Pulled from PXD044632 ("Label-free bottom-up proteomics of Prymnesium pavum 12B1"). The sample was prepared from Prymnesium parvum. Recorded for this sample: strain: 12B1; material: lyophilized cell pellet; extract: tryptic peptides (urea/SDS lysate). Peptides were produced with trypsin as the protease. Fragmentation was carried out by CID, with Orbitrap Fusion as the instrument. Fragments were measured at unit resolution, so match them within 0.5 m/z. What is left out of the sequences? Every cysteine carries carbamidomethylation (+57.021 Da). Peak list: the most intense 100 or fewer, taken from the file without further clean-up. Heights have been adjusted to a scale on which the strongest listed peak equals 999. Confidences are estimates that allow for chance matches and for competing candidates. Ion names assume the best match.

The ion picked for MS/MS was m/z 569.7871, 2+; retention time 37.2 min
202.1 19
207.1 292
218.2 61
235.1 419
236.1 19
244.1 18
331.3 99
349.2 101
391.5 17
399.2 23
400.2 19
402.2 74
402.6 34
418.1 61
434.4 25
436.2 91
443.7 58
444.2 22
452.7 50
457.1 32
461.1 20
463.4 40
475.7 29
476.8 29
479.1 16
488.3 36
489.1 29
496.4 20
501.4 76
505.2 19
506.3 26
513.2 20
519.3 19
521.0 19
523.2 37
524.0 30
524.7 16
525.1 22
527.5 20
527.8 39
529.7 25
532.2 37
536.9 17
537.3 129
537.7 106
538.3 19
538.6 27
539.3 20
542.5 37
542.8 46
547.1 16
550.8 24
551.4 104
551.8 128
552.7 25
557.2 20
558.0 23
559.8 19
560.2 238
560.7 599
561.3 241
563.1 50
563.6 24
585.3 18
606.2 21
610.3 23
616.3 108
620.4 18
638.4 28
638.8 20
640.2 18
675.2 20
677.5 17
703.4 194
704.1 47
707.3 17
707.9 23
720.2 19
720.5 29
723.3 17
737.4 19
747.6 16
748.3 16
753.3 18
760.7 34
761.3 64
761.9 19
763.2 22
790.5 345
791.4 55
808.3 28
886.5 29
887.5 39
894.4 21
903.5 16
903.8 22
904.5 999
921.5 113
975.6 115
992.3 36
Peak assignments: y2 = 218.2 | y3 = 331.3 | y4 = 402.2 | y5 = 501.4 | y6 = 616.3 | y7 = 703.4 | y8 = 790.5 | y9 = 904.5 | y10 = 975.6 | b2 = 235.1 | b3 = 349.2 | b4 = 436.2 | b5 = 523.2 | b6 = 638.4 | b8 = 808.3 | b9 = 921.5 | y9-H2O = 886.5 | y9-NH3 = 887.5 | b5-NH3 = 506.3 | a2 = 207.1 | a6 = 610.3 | precursor-H2O++ = 560.7
Possible sequences:
  YANSSDVALAK (99%)
Modified residues: none
Molecular formula: C49H79N13O18
Monoisotopic mass: 1137.5666 Da
Precursor error: -6.1 ppm
Explained intensity: 58%
From protein: AP-4 complex subunit epsilon-1 C-terminal domain-containing protein (AB1Y20_015013, A0AB34JX75)
Protein positions: 551-561
Protein's organism: Prymnesium parvum
Observed mass: 1137.560 Da